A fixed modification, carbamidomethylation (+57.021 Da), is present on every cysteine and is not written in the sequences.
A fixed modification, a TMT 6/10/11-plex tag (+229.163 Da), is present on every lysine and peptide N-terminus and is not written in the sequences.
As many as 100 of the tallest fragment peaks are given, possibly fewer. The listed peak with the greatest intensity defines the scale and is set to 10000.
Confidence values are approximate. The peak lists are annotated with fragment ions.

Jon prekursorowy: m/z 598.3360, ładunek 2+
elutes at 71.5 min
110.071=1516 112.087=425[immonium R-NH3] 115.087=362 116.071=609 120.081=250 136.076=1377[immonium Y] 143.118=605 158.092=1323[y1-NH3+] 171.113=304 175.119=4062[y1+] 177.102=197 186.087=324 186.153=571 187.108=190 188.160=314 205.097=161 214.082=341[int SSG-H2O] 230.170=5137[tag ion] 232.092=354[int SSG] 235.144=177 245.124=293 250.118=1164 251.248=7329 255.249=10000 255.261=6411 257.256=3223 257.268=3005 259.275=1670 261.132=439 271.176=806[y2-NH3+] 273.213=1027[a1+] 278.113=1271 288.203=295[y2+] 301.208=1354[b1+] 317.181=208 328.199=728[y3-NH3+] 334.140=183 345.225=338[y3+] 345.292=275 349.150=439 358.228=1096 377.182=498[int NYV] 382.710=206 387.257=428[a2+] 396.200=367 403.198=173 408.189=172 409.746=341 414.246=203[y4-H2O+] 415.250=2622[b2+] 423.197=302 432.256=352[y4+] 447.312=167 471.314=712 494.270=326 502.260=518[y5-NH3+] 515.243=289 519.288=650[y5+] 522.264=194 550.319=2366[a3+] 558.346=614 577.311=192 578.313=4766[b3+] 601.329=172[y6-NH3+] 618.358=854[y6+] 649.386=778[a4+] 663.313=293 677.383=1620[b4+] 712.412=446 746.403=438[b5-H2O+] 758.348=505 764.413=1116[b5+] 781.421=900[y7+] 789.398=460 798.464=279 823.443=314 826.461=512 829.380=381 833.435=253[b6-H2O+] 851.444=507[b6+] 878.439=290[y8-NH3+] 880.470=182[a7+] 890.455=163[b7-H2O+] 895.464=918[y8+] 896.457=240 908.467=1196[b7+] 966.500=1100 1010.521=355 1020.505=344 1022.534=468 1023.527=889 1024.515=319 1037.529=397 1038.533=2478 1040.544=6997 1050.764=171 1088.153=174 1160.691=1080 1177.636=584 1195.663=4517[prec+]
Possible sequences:
* ANYVSSGLR (confidence 0.99)
Theoretical neutral mass: 1194.6560 Da
Error: +1.2 ppm
Explained intensity: 40%
Bonds covered: 8 of 8
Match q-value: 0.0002
From protein: aldehyde dehydrogenase (NAD(+)) (A0A3Q2D3U8)
Residues: 456-464
Species: Cyprinodon variegatus
Precursor neutral mass: 1194.657 Da
Stretches of unproven order: none
Looks chimeric with: QLSPGNHAGFEYSR/3 at m/z 597.97, with b2+ 471.31, b3+ 558.35, y6+ 758.35, b6+ 826.46, y7+ 829.38

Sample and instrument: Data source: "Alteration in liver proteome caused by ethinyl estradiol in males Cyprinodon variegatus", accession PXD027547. Sample species: Cyprinodon variegatus. The protein sample was treated with trypsin for digestion. Instrument of acquisition: LTQ Orbitrap Elite.